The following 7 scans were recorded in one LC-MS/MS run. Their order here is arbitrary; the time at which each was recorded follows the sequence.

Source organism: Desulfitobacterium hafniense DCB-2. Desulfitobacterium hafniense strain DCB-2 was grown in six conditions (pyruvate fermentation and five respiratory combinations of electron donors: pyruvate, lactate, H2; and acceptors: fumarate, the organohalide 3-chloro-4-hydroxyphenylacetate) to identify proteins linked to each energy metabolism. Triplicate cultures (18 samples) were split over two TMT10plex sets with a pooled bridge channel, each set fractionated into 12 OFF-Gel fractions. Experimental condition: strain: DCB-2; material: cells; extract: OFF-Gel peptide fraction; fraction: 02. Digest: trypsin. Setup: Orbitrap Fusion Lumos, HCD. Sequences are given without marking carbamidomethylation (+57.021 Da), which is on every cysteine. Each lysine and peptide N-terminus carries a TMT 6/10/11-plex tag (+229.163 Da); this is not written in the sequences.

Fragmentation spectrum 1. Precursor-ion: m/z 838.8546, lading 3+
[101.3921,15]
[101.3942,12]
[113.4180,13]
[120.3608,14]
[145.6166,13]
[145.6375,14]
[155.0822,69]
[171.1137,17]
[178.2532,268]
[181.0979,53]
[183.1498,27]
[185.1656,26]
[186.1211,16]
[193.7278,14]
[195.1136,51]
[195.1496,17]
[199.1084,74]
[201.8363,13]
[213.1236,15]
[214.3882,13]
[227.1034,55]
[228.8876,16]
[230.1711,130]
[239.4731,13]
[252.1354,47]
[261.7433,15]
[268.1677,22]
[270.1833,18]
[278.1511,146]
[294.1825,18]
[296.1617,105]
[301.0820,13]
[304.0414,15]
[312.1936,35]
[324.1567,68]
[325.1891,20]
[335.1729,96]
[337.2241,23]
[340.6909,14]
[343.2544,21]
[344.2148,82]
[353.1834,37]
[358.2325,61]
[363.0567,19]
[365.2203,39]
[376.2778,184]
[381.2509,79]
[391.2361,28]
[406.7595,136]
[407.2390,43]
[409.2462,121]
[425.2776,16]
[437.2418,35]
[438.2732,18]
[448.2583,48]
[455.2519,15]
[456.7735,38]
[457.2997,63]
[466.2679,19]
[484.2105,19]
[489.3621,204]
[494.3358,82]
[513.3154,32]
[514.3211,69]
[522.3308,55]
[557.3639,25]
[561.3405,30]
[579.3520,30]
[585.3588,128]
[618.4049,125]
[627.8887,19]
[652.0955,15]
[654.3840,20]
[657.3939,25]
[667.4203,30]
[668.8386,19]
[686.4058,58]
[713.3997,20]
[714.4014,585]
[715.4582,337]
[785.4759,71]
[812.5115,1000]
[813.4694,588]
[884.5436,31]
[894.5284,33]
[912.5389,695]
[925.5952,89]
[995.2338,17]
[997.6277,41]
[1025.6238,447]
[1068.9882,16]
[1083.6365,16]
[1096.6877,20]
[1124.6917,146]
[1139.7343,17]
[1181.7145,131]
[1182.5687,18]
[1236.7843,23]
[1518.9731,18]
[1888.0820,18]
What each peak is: 376.28 y1, 489.36 y2, 618.40 y3, 715.46 y4, 358.23 y4^2+, 812.51 y5, 406.76 y5^2+, 925.60 y6, 1139.73 y8, 1236.78 y9, 667.42 y10^2+, 344.21 b1, 457.30 b2, 514.32 b3, 585.36 b4, 714.40 b5, 813.47 b6, 912.54 b7, 1025.62 b8, 1124.69 b9, 1181.71 b10, 894.53 b7-H2O, 557.36 a4, 686.41 a5, 785.48 a6, 884.54 a7, 997.63 a8, 155.08 int. GP, 171.11 int. LG, 181.10 int. PT-H2O, 195.11 int. PP, 199.11 int. PT, 227.10 int. PE, 252.14 int. GPP, 270.18 int. LVG, 278.15 int. PPT-H2O, 294.18 int. PTL-H2O, 296.16 int. PPT, 312.19 int. PTL, 324.16 int. PPE, 353.18 int. GPPT, 409.25 int. PPTL, 425.28 int. PTLL, 437.24 int. LPPE, 522.33 int. PPTLL, 230.17 cleaved tag
Possible sequences: {"NLGAEVVLVGPPTLLPPEIK": 0.99}
RT: 121.9 min

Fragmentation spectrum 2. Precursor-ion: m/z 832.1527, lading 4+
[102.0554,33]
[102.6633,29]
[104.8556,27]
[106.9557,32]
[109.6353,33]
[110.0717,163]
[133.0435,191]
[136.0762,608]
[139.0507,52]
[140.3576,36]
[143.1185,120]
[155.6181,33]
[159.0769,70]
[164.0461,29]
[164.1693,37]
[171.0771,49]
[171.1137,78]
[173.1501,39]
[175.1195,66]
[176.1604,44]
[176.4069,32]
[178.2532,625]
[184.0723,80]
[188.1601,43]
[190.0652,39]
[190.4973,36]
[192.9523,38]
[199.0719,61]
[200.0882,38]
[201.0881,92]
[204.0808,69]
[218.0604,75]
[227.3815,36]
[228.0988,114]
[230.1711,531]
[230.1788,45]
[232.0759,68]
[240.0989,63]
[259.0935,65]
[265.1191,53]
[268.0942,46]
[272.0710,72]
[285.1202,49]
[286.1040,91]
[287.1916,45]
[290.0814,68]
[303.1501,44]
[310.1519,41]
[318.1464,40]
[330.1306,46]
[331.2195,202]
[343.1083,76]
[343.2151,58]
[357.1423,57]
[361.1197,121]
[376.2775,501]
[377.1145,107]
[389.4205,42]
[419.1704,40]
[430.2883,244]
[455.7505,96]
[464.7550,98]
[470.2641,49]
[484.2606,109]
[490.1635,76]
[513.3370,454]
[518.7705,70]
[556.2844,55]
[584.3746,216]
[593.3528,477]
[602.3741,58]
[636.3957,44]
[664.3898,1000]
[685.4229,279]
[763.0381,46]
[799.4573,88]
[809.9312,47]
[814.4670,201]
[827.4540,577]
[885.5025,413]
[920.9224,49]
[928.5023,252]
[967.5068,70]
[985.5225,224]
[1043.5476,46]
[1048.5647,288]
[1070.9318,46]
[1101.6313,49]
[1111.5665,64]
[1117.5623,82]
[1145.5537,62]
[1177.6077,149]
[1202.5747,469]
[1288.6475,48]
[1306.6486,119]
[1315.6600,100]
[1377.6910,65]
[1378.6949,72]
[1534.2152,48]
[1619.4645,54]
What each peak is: 376.28 y1, 513.34 y2, 584.37 y3, 685.42 y4, 343.22 y4^2+, 814.47 y5, 885.50 y6, 1048.56 y7, 1177.61 y8, 1306.65 y9, 1377.69 y10, 920.92 y14^2+, 331.22 b1, 430.29 b2, 593.35 b3, 664.39 b4, 827.45 b5, 928.50 b6, 985.52 b7, 1145.55 b8, 1202.57 b9, 1315.66 b10, 1288.65 y9-H2O, 967.51 b7-H2O, 636.40 a4, 799.46 a5, 1117.56 a8, 143.12 int. GI-CO, 159.08 int. TG, 171.11 int. GI, 190.07 int. GC-CO, 201.09 int. AE, 204.08 int. CA-CO, 218.06 int. GC, 232.08 int. CA, 259.09 int. EE, 265.12 int. YT, 272.07 int. EC-H2O, 290.08 int. EC, 310.15 int. TAH, 330.13 int. AEE, 343.11 int. ECA-H2O, 361.12 int. ECA, 377.11 int. SEC, 490.16 int. ECAE, 102.06 Imm-E, 110.07 Imm-H, 133.04 Imm-C(cam), 136.08 Imm-Y, 230.17 cleaved tag, 1378.69 y10 13C
Possible sequences: {"TVYAYTGCGIVASSECAEEYAETAHK": 0.99}
RT: 91.6 min

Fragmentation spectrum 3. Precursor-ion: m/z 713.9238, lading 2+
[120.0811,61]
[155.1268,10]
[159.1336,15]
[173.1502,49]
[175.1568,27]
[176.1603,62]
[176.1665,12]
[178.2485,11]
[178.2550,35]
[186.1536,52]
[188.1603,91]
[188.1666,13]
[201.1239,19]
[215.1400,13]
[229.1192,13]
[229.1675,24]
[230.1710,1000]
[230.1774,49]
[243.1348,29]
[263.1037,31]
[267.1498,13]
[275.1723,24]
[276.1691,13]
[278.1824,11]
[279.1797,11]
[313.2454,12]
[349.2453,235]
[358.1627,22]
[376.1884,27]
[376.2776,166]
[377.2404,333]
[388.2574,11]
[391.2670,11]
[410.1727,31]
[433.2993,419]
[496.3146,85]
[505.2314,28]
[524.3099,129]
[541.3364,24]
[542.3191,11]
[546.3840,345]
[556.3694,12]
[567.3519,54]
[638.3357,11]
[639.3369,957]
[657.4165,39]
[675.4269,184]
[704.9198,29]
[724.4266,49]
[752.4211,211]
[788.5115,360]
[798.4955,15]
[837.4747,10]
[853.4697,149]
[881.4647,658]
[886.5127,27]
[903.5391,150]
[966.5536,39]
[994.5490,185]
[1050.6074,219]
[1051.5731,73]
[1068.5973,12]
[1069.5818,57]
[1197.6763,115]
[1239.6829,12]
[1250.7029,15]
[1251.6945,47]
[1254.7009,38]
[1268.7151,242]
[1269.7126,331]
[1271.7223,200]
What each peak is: 376.28 y1, 433.30 y2, 546.38 y3, 675.43 y4, 788.51 y5, 903.54 y6, 1050.61 y7, 377.24 b1, 524.31 b2, 639.34 b3, 752.42 b4, 881.46 b5, 994.55 b6, 1051.57 b7, 657.42 y4-H2O, 886.51 y6-NH3, 349.25 a1, 496.31 a2, 724.43 a4, 853.47 a5, 966.55 a6, 704.92 parent-H2O^2+, 201.12 int. DL-CO, 215.14 int. LE-CO, 229.12 int. DL, 243.13 int. LE, 263.10 int. FD, 358.16 int. DLE, 376.19 int. FDL, 505.23 int. FDLE, 120.08 Imm-F, 230.17 cleaved tag
Possible sequences: {"FFDLEIGK": 0.99}
RT: 111.6 min

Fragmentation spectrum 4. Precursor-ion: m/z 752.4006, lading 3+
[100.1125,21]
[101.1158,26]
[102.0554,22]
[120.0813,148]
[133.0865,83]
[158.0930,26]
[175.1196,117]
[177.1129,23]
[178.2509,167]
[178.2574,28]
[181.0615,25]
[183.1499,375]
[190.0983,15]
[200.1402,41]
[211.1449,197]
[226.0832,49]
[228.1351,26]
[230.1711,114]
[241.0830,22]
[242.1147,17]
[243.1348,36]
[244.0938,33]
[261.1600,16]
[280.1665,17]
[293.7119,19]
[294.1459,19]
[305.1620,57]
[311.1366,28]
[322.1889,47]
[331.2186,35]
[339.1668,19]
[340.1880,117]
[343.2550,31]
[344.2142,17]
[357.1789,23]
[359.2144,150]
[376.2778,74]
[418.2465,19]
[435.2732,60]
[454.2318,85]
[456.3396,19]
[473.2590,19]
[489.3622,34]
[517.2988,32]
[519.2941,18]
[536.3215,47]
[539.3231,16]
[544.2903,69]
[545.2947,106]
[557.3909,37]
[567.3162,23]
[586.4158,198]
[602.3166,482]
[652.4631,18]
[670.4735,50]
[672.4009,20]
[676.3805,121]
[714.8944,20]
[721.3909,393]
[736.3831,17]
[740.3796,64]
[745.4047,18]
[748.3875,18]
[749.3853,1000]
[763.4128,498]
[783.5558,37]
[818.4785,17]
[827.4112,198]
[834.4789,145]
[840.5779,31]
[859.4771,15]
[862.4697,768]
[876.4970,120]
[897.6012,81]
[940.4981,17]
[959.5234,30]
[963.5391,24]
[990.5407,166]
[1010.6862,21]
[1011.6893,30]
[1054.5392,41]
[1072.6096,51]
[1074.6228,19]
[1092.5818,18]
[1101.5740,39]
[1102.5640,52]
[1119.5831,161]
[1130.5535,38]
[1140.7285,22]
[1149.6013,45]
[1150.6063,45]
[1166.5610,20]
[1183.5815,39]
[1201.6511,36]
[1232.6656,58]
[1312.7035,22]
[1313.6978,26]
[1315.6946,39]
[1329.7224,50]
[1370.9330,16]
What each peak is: 175.12 y1, 322.19 y2, 435.27 y3, 536.32 y4, 740.38 y6, 827.41 y7, 940.50 y8, 1054.54 y9, 1183.58 y10, 359.21 b1, 545.29 b2, 602.32 b3, 749.39 b4, 862.47 b5, 959.52 b6, 1072.61 b7, 1201.65 b8, 1315.69 b9, 158.09 y1-NH3, 305.16 y2-NH3, 418.25 y3-NH3, 519.29 y4-NH3, 676.38 y6-CH4SO, 763.41 y7-CH4SO, 876.50 y8-CH4SO, 990.54 y9-CH4SO, 1119.58 y10-CH4SO, 1166.56 y10-NH3, 1232.67 y11-CH4SO, 1329.72 y12-CH4SO, 331.22 a1, 517.30 a2, 721.39 a4, 834.48 a5, 183.15 int. LP-CO, 200.14 int. NI-CO, 211.14 int. LP, 226.08 int. EN-H2O, 228.14 int. NI, 243.13 int. IE, 244.09 int. EN, 261.16 int. FL, 339.17 int. IEN-H2O, 340.19 int. PIE, 357.18 int. IEN, 454.23 int. PIEN, 567.32 int. PIENI, 102.06 Imm-E, 120.08 Imm-F, 230.17 cleaved tag
Possible sequences: {"EWGFLPIENISGM(ox)TLFR": 0.99}
RT: 124.1 min

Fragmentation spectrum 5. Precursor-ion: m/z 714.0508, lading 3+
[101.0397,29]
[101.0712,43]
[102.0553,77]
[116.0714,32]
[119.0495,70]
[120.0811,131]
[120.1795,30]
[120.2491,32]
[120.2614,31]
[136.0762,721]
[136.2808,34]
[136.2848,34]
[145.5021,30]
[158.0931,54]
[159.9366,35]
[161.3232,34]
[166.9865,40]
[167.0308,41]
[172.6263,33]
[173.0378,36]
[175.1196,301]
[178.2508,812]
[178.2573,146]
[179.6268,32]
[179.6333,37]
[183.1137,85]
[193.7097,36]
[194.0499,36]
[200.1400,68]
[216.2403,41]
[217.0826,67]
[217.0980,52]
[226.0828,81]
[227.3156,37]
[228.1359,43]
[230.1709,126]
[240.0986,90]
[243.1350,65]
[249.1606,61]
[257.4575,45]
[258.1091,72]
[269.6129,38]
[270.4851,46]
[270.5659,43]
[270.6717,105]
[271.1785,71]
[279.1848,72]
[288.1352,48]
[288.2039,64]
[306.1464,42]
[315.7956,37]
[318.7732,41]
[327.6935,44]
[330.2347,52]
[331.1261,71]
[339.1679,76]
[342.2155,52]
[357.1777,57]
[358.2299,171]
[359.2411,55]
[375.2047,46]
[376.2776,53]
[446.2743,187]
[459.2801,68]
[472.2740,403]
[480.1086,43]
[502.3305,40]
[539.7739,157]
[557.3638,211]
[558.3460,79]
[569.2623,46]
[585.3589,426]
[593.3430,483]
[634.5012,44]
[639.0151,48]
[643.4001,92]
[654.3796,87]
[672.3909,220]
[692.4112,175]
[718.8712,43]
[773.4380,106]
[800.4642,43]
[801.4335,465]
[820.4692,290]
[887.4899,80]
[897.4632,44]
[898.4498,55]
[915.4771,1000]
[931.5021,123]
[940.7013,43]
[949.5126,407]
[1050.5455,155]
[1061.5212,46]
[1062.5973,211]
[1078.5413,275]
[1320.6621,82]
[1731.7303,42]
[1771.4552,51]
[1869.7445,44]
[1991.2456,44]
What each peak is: 175.12 y1, 288.20 y2, 359.24 y3, 446.27 y4, 593.34 y5, 692.41 y6, 820.47 y7, 949.51 y8, 1062.60 y9, 358.23 b1, 472.27 b2, 585.36 b3, 672.39 b4, 801.43 b5, 915.48 b6, 1078.54 b7, 1320.66 b9, 158.09 y1-NH3, 271.18 y2-NH3, 342.22 y3-NH3, 931.50 y8-H2O, 654.38 b4-H2O, 897.46 b6-H2O, 898.45 b6-NH3, 1061.52 b7-NH3, 330.23 a1, 557.36 a3, 773.44 a5, 1050.55 a7, 200.14 int. NI-CO, 217.08 int. SE, 228.14 int. NI, 240.10 int. EQ-H2O, 243.14 int. LE, 258.11 int. EQ, 288.14 int. FSA-H2O, 306.15 int. FSA, 331.13 int. SEN, 339.17 int. EQV-H2O, 357.18 int. EQV, 375.20 int. QVF, 101.07 Imm-Q, 102.06 Imm-E, 120.08 Imm-F, 136.08 Imm-Y, 230.17 cleaved tag
Possible sequences: {"QNISENYLEQVFSALR": 0.99}
RT: 122.2 min

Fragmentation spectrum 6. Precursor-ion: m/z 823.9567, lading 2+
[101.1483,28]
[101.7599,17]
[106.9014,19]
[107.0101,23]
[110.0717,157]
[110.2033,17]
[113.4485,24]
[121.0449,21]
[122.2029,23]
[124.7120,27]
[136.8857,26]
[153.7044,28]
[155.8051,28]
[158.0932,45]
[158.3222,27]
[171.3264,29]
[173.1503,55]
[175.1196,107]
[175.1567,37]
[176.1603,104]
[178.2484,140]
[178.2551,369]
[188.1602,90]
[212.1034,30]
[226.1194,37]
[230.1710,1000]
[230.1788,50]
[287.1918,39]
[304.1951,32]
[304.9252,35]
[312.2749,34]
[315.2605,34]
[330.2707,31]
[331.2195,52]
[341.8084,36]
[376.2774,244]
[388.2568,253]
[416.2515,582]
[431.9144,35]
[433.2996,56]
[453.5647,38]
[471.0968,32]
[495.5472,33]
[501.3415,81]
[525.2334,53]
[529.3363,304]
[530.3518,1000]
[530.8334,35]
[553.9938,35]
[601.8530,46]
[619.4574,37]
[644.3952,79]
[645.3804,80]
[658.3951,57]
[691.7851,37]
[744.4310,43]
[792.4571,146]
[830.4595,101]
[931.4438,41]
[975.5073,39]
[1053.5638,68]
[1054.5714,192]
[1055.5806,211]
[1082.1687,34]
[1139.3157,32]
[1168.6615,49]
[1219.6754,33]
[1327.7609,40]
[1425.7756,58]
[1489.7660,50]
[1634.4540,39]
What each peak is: 376.28 y1, 433.30 y2, 530.35 y3, 645.38 y4, 416.25 b1, 529.34 b2, 1054.57 y8-CH4SO, 1053.56 b7-CH4SO, 388.26 a1, 501.34 a2, 230.17 cleaved tag, 1055.58 y8-CH4SO 13C
Possible sequences: {"WLPTM(ox)QDPGK": 0.98}
RT: 84.9 min

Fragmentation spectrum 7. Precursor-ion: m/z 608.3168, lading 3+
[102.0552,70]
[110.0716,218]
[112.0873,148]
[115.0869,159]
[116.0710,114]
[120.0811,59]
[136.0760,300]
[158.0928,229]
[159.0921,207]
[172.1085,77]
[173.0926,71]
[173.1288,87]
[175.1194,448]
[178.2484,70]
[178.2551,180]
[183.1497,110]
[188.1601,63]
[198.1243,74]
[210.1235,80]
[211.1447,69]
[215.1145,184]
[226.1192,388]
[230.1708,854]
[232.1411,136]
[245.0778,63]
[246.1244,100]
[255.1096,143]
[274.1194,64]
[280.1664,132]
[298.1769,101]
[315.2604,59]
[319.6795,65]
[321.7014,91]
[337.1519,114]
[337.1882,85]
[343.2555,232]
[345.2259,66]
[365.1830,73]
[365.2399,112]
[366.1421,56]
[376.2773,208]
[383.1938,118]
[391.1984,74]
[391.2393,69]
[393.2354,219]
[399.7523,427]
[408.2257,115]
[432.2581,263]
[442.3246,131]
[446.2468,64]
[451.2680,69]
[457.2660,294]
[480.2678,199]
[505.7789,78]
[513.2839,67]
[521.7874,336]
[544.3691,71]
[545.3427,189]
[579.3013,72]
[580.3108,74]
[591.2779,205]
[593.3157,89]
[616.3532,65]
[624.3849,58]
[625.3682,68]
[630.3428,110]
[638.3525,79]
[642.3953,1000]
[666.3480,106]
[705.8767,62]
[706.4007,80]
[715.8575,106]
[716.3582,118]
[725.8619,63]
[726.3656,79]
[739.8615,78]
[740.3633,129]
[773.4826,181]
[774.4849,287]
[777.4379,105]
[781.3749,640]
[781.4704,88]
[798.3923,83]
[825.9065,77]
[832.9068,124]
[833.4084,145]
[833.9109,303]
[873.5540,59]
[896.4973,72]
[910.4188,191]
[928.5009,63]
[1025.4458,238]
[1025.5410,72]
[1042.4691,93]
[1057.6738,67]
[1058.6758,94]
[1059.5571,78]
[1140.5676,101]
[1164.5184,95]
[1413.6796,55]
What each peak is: 175.12 y1, 232.14 y2, 345.23 y3, 432.26 y4, 545.34 y5, 642.40 y6, 321.70 y6^2+, 399.75 y7^2+, 457.27 y8^2+, 521.79 y9^2+, 579.30 y10^2+, 715.86 y12^2+, 393.24 b1, 480.27 b2, 666.35 b3, 781.37 b4, 910.42 b5, 1025.45 b6, 591.28 b7^2+, 739.86 b10^2+, 158.09 y1-NH3, 215.11 y2-NH3, 624.38 y6-H2O, 625.37 y6-NH3, 781.47 y7-NH3, 391.24 y7-NH3^2+, 896.50 y8-NH3, 1025.54 y9-NH3, 1140.57 y10-NH3, 1413.68 y12-NH3, 1164.52 b7-NH3, 365.24 a1, 638.35 a3, 183.15 int. PL-CO, 211.14 int. PL, 245.08 int. DE, 246.12 int. SW-CO, 274.12 int. SW, 280.17 int. PLS-H2O, 298.18 int. PLS, 102.06 Imm-E, 112.09 Imm-R-NH3, 136.08 Imm-Y, 159.09 Imm-W, 230.17 cleaved tag, 716.36 y12^2+ 13C, 740.36 b10^2+ 13C
Possible sequences: {"YSWDEDRPLSIGR": 0.99}
RT: 81.4 min